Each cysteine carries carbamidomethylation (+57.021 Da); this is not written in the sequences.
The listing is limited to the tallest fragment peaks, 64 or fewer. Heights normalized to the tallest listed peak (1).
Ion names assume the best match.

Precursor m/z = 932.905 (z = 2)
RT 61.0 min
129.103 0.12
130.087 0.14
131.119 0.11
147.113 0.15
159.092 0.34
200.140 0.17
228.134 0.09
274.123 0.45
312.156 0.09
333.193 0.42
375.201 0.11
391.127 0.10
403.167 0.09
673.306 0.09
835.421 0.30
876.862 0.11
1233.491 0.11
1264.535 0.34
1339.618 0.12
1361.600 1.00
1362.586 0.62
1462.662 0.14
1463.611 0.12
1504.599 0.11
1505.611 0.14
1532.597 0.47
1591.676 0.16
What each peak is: y1-H2O at 129.103 | y1-NH3 at 130.087 | y1 at 147.113 | imm W at 159.092 | b2 at 274.123 | y2 at 333.193 | CET internal at 391.127 | b3 at 403.167 | y9 at 1264.535 | y10 at 1361.600 | y11 at 1462.662 | b12 at 1532.597 | y12 at 1591.676
Candidates, best first:
1. ICETPPWYGNYEWK with a sodium ion in place of a proton (+21.982 Da) (unlocalised)	tentative
Precursor neutral mass: 1863.795 Da

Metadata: Sample from Brucella abortus. Digestion of the proteins employed trypsin. The mass spectrometer used for acquisition was Q Exactive.